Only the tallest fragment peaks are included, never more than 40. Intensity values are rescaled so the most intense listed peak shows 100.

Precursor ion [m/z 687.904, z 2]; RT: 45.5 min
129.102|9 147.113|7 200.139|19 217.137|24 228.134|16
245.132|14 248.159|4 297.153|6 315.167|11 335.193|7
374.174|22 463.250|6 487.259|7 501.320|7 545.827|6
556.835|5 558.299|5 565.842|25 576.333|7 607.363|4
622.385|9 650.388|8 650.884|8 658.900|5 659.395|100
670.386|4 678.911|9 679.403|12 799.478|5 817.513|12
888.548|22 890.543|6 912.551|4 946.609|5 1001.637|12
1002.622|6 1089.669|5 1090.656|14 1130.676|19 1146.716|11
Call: MIEIAKLLQSTK [99%]
Mods: none; Formula: C61H111N15O18S; Calculated mass: 1373.7952 Da; Explained intensity: 52%; Bond coverage: 10 of 11; Measured neutral mass: 1373.793 Da; Order not shown by the fragments: K6-L7
Fragment matches: 147.113 [y1], 248.159 [y2], 335.193 [y3], 463.250 [y4], 576.333 [y5], 817.513 [y7], 888.548 [y8], 1001.637 [y9], 501.320 [y9 2+], 1130.676 [y10], 565.842 [y10 2+], 622.385 [y11 2+], 245.132 [b2], 374.174 [b3], 487.259 [b4], 558.299 [b5], 799.478 [b7], 912.551 [b8], 129.102 [y1-H2O], 556.835 [y10-H2O 2+], 217.137 [a2], 200.139 [int(AK)]

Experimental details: Conditions of this sample: run type: standard. MS2 fragmentation method: HCD. The peptides are synthetic standards.